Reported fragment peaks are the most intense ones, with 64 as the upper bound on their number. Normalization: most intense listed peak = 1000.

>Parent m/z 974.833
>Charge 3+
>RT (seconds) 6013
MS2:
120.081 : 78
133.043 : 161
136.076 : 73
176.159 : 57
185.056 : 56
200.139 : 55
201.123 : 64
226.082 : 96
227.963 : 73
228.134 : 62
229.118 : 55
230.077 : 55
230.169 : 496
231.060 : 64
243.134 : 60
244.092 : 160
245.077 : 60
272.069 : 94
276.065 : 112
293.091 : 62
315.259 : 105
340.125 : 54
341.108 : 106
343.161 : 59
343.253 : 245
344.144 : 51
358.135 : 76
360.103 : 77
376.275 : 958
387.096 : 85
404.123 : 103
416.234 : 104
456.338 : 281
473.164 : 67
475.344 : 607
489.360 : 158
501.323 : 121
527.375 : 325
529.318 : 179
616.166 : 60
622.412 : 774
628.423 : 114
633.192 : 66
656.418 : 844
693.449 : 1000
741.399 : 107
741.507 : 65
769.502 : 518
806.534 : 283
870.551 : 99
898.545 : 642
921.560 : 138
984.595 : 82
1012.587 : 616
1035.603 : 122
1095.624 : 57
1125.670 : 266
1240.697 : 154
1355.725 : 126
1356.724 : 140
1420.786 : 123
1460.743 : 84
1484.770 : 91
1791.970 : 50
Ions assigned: 376.275 y1 +K[TMT6plex], 475.344 y2 +V, 622.412 y3 +F, 693.449 y4 +A, 806.534 y5 +I, 921.560 y6 +D, 1035.603 y7 +N, 343.253 b1 +[TMT6plex]-I, 456.338 b2 +L, 527.375 b3 +A, 656.418 b4 +E, 769.502 b5 +L, 898.545 b6 +E, 1012.587 b7 +N, 1125.670 b8 +I, 1240.697 b9 +D, 1355.725 b10 +D, 1484.770 b11 +E, 315.259 a1, 628.423 a4, 741.507 a5, 870.551 a6, 984.595 a7, 200.139 internal NI-CO, 201.123 internal ID-CO, 226.082 internal EN-H2O, 228.134 internal NI, 229.118 internal ID, 230.077 internal ND, 231.060 internal DD, 243.134 internal EL, 244.092 internal EN, 245.077 internal DE, 276.065 internal C[Carbamidomethyl]D, 343.161 internal NID, 344.144 internal IDD, 358.135 internal DQN, 360.103 internal DDE, 404.123 internal C[Carbamidomethyl]DQ, 473.164 internal DQND, 120.081 imm. F, 133.043 imm. C(cam), 230.169 tag ion, 1356.724 b10 isotope
Sequences that fit:
  [TMT6plex]-ILAELENIDDEC[Carbamidomethyl]DQNDIAFVK[TMT6plex] - 99%
PTMs: a TMT 6/10/11-plex tag on the N-terminus, carbamidomethylation on C12 and a TMT 6/10/11-plex tag on K21; Molecular formula: C121[13C]8H206N28[15N]2O44S; Monoisotopic mass: 2921.4734 Da; Intensity explained: 86%; Bond coverage: 18 of 20; Source protein: Hulk, isoform F (hlk, E1JGY6); Protein positions: 521-541; Protein's organism: Drosophila melanogaster; Stretches of unproven order: C12-Q14

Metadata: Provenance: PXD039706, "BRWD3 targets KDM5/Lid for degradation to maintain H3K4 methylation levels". Sample organism: Drosophila melanogaster. Sample details: material: embryos; time: 18-24 h after egg laying; extract: anti-HA immunoprecipitation; mixed conditions: BRWD3-HA IP and Oregon-R control IP, 3 replicates each. enzyme=trypsin. Peptides were fragmented with HCD and the spectra were recorded on Orbitrap Fusion.